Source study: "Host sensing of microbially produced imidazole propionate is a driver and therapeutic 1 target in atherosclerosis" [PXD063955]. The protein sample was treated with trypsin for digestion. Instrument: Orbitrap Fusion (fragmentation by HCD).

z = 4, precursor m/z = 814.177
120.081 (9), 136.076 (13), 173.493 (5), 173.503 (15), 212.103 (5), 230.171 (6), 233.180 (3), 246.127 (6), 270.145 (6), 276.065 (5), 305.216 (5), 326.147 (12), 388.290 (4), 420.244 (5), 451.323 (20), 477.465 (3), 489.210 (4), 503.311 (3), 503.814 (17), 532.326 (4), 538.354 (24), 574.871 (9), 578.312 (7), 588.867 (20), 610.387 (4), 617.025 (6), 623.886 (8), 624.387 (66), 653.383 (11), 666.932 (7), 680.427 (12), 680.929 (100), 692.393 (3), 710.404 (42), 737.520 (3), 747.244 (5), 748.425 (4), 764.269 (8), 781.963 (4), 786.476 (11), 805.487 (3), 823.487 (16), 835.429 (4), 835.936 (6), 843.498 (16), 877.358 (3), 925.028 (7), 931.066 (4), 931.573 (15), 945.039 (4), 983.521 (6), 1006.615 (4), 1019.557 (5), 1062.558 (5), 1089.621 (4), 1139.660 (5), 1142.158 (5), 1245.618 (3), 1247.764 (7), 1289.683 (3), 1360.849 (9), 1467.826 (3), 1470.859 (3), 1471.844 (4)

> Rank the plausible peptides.
(+304.21)-K(+304.21)GPDGLALPNNYC(+57.02)DFC(+57.02)LGDSK(+304.21)
Match confidence: very strong

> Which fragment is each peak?
120.08 immonium F, 136.08 immonium Y, 212.10 internal PN, 276.07 internal C(+57.02)D, 305.22 intact tag, 326.15 internal PNN, 451.32 y(1), 489.21 internal PNNY, 503.81 b(4)(2+), 532.33 b(5)(2+), 538.35 y(2), 588.87 b(6)(2+), 624.39 b(7)(2+), 653.38 y(3), 680.93 b(8)(2+), 692.39 y(4)-H2O, 710.40 y(4), 737.52 b(1), 764.27 internal PNNYC(+57.02)D, 786.48 b(10)(2+), 823.49 y(5), 843.50 b(11)(2+), 925.03 b(12)(2+), 983.52 y(6), 1006.62 b(4), 1062.56 b(14)(2+), 1245.62 y(8), 1247.76 b(7), 1360.85 b(8)